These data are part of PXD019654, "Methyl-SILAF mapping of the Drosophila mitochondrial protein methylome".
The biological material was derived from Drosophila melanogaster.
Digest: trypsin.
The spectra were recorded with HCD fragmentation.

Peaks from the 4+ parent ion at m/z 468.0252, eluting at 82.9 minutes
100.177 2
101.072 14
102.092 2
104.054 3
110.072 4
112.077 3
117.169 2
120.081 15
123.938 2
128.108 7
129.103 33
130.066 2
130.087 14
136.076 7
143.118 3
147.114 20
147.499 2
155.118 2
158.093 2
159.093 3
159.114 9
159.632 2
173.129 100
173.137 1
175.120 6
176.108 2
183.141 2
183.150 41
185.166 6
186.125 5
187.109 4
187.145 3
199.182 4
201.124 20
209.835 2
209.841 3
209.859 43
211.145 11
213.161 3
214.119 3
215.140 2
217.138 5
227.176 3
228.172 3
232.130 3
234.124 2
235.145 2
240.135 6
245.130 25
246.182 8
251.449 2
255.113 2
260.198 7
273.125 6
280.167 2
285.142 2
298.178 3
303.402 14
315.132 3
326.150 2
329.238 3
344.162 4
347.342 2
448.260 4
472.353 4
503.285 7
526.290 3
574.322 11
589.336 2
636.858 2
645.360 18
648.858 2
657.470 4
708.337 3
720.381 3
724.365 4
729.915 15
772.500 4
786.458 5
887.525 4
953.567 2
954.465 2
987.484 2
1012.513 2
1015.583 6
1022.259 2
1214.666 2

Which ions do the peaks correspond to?
147.114 is y1 +K; 246.182 is y2 +V; 472.353 is y4 +LL; 657.470 is y6 +GK; 329.238 is y6^2+; 772.500 is y7 +D; 887.525 is y8 +D; 1015.583 is y9 +Q; 729.915 is y13^2+; 786.458 is y14^2+ +L; 201.124 is b2 +TV; 298.178 is b3 +P; 129.103 is y1-H2O; 130.087 is y1-NH3; 228.172 is y2-H2O; 280.167 is b3-H2O; 173.129 is a2; 526.290 is int. PLSVE; 101.072 is immonium Q

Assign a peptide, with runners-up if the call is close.
TVPLSVEKQDDGKLLVK - 99%

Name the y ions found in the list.
y1, y2, y4, y6, y7, y8, y9, y13 and y14.

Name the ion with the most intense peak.
m/z 173.129 = a2; the first 2 residues (TV), charge 1+, minus CO.

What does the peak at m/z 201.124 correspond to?
m/z 201.124 is due to b2, that is, the first 2 residues (TV), charge 1+.

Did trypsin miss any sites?
Missed cleavage count: 2; located after K8 and K13.